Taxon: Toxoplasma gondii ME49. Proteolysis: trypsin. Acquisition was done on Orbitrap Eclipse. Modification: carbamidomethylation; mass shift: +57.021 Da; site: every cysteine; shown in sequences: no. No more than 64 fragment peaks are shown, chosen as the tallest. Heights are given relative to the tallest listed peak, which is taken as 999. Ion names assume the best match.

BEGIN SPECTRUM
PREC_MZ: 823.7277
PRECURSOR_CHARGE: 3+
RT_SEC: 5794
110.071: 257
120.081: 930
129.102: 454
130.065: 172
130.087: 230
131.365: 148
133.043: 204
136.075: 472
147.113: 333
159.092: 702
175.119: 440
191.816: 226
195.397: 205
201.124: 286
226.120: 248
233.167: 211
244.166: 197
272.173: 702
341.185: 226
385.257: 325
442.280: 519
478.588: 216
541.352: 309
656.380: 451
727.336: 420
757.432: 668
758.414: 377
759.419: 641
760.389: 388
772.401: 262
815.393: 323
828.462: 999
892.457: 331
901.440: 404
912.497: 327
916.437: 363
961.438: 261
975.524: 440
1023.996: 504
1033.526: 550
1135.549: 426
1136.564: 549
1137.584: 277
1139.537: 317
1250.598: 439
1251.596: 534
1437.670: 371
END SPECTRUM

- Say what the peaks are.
  Imm-F at 120.081; Imm-C(cam) at 133.043; Imm-W at 159.092; y1 at 175.119; int TV at 201.124; y2 at 272.173; b3-H2O at 341.185; y3 at 385.257; y4 at 442.280; y5 at 541.352; y6 at 656.380; y7 at 757.432; b8 at 760.389; y8 at 828.462; b10-H2O at 916.437; y9 at 975.524; b11 at 1033.526; y10 at 1135.549; b22-NH3^2+ at 1139.537; y11 at 1250.598; y11 iso1 at 1251.596

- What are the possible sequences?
  KTEGSGTVSSVWDCFATDVGLPR
Probability: 99%
Runners-up: -

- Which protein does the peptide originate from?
  Cysteine repeat modular protein A (TGRH88_069420, A0A7J6K144), residues 1242 to 1264.